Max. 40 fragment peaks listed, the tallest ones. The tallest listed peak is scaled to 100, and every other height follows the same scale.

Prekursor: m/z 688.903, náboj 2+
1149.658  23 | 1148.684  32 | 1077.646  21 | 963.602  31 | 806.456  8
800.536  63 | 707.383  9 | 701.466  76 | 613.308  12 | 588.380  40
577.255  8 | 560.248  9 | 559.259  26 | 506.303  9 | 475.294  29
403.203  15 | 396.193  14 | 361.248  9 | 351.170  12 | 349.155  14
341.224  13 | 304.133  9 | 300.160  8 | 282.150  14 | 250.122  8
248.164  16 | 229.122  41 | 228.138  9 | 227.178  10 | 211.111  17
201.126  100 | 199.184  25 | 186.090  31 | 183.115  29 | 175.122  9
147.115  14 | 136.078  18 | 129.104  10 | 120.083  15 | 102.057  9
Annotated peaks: 147.12 is y1 +K, 248.16 is y2 +T, 361.25 is y3 +L, 475.29 is y4 +N, 588.38 is y5 +L, 701.47 is y6 +I, 800.54 is y7 +V, 963.60 is y8 +Y, 1077.65 is y9 +N, 1148.68 is y10 +A, 229.12 is b2 +EV, 300.16 is b3 +A, 129.10 is y1-H2O, 211.11 is b2-H2O, 282.15 is b3-H2O, 396.19 is b4-H2O, 559.26 is b5-H2O, 560.25 is b5-NH3, 102.06 is a1, 201.13 is a2, 186.09 is internal AN, 199.18 is internal IL-CO, 227.18 is internal IL, 228.14 is internal LN, 341.22 is internal ILN, 349.16 is internal ANY, 136.08 is Y immonium
Suggested sequence: EVANYVILNLTK
Confidence: 0.99
Molecular formula: C63H105N15O19
Calculated monoisotopic mass: 1375.7711 Da
Matched intensity: 81%
Protein match: RNA-binding protein (CNY62_02150, A0A1D2L7J5)
Protein positions: 138-149

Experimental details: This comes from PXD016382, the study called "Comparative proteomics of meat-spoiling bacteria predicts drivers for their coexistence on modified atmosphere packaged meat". Conditions of this sample: material: bacterial cells; medium: meat simulation medium; time: exponential growth phase. The protease used was trypsin. MS2 spectra: HCD, acquired on Q Exactive HF-X.